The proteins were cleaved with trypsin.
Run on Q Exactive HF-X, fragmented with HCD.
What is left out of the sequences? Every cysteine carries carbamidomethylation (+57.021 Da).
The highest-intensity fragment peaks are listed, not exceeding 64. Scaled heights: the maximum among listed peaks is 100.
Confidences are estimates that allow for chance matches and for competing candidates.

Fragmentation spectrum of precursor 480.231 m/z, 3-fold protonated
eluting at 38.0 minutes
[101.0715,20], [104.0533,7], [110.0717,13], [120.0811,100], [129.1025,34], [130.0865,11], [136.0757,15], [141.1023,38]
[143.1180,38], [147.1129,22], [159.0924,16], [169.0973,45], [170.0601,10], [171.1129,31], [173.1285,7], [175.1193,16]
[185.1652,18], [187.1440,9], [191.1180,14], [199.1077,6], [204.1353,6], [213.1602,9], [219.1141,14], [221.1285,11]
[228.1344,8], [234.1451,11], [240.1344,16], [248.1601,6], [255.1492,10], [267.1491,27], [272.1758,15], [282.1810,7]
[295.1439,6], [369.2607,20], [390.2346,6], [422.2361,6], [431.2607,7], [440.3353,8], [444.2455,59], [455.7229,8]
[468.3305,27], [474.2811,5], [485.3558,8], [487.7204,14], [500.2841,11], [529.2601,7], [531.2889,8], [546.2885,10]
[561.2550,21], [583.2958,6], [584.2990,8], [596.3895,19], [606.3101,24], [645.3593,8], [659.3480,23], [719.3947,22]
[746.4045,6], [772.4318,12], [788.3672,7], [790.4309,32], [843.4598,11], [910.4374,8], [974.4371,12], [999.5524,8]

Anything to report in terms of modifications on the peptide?
Yes, the following: oxidation on M10.

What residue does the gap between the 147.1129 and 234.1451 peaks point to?
A gap of 87.0322 fits serine (S), residue mass 87.0320.

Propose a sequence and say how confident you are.
VAFFGEGNHM[+15.9949]VSK (firm)

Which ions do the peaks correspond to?
120.0811 F immonium; 143.1180 a2; 129.1025 y1-H2O; 171.1129 b2; 147.1129 y1; 561.2550 y10^2+; 487.7204 y9^2+; 110.0717 H immonium; 974.4371 y9; 130.0865 y1-NH3; 234.1451 y2; 910.4374 y9-CH4SO; 455.7229 y9-CH4SO^2+; 104.0533 M immonium; 788.3672 y7; 529.2601 y10-CH4SO^2+

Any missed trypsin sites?
No, none.